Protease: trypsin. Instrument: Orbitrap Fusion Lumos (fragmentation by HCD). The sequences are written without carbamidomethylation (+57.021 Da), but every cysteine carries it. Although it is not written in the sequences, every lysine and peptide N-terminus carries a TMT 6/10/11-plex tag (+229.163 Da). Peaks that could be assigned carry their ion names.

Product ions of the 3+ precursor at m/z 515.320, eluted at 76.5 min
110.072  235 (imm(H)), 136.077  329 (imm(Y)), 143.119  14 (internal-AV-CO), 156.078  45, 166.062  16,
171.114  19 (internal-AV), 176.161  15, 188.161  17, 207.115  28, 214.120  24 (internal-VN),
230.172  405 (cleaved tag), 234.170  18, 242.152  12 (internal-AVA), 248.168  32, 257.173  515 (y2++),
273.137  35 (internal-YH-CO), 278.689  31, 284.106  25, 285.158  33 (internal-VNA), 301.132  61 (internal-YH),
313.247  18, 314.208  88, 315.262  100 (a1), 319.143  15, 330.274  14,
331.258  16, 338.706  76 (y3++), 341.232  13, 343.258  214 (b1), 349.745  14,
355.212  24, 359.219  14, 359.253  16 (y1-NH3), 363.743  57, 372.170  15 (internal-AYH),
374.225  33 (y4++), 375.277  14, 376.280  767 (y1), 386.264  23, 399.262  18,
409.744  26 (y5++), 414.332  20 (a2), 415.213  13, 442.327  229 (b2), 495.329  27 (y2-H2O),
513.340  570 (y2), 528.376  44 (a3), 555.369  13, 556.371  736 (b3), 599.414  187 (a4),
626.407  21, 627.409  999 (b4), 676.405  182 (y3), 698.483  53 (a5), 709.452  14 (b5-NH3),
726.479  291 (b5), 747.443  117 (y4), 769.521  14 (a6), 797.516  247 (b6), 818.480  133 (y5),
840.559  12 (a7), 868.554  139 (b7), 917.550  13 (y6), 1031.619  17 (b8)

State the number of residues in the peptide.
Length: 10 residues.

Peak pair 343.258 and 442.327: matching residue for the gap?
The spacing comes out at 99.069. That corresponds to valine (V), residue mass 99.068.

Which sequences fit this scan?
IVNAVAAYHK
Confidence in the match: almost certain, 99%
Runners-up: none found

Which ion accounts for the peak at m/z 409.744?
For m/z 409.744, the assignment is y5++: the last 5 residues (AAYHK), charge 2+.

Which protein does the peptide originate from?
Type III pantothenate kinase (coaX, B8FZE5), residues 111 to 120.

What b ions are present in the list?
b1, b2, b3, b4, b5, b6, b7 and b8.

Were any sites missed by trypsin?
None present.